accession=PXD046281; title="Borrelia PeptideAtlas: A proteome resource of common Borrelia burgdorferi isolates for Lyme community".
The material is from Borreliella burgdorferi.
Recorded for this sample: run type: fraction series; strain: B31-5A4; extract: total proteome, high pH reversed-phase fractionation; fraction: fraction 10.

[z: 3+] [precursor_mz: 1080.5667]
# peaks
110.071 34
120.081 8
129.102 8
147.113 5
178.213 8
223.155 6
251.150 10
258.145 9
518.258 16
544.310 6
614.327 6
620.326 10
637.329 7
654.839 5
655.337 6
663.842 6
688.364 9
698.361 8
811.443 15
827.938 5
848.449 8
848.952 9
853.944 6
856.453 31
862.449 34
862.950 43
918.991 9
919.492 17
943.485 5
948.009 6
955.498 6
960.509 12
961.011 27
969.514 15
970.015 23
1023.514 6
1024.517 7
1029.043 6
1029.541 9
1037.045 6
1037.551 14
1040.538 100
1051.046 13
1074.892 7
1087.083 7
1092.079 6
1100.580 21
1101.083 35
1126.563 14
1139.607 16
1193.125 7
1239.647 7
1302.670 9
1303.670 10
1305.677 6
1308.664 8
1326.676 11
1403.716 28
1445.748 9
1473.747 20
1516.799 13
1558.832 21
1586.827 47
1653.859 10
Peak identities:
| m/z | ion |
|---|---|
| 147.113 | y1 +K |
| 518.258 | y4 +NEQ |
| 688.364 | y6 +GI |
| 856.453 | y8 +PA |
| 943.485 | y9 +S |
| 1040.538 | y10 +P |
| 1139.607 | y11 +V |
| 1302.670 | y12 +Y |
| 1403.716 | y13 +T |
| 1516.799 | y14 +L |
| 1653.859 | y15 +H |
| 698.361 | b5 |
| 811.443 | b6 +I |
| 955.498 | b8 +GS |
| 1126.563 | b10 +GN |
| 1239.647 | b11 +I |
| 620.326 | b11++ |
| 1326.676 | b12 +S |
| 663.842 | b12++ |
| 1473.747 | b13 +F |
| 1586.827 | b14 +I |
| 862.449 | b15++ +H |
| 918.991 | b16++ +L |
| 969.514 | b17++ +T |
| 1051.046 | b18++ +Y |
| 1100.580 | b19++ +V |
| 129.102 | y1-H2O |
| 258.145 | y2-NH3 |
| 614.327 | y5-NH3 |
| 1023.514 | y10-NH3 |
| 1308.664 | b12-H2O |
| 654.839 | b12-H2O++ |
| 655.337 | b12-NH3++ |
| 853.944 | b15-NH3++ |
| 960.509 | b17-H2O++ |
| 961.011 | b17-NH3++ |
| 1092.079 | b19-NH3++ |
| 1445.748 | a13 |
| 1558.832 | a14 |
| 1074.892 | precursor-NH3+++ |
| 223.155 | int(IH-CO) |
| 251.150 | int(IH) |
| 110.071 | imm. H |
| 120.081 | imm. F |
| 862.950 | b15++ isotope |
| 919.492 | b16++ isotope |
| 970.015 | b17++ isotope |
| 1024.517 | y10-NH3 isotope |
| 1101.083 | b19++ isotope |
| 1303.670 | y12 isotope |
Best match: [Acetyl]-QIRQ[Deamidated]EIGSGNISFIHLTYVPSPAGINEQK
Reliability: likely
Other contenders: [Acetyl]-Q[Deamidated]IRQEIGSGNISFIHLTYVPSPAGINEQK - long shot
The fragments leave the site open.
Observed mass: 3238.678 Da